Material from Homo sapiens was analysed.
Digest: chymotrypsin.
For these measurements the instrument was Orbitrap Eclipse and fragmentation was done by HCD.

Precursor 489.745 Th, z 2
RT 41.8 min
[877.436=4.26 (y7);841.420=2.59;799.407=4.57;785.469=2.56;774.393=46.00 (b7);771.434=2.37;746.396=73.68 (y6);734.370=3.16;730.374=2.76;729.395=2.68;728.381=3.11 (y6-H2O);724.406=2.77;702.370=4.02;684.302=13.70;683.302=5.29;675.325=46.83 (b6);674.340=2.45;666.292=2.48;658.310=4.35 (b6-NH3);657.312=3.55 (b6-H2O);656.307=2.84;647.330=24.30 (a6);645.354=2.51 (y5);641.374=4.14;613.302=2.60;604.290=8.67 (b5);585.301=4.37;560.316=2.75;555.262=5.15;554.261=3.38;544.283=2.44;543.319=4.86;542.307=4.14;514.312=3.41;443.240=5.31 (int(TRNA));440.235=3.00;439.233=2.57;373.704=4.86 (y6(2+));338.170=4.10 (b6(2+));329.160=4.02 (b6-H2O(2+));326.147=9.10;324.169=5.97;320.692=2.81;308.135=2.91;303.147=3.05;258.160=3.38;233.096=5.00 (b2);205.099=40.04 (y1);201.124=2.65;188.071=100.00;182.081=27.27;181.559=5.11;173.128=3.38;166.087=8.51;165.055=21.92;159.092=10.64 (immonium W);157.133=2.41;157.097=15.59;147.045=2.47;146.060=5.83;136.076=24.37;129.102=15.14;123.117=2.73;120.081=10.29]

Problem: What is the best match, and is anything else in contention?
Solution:
1. TMTRNAVW 99%

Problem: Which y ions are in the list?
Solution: y1, y5, y6 and y7.

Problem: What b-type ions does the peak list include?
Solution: b2, b5, b6 and b7.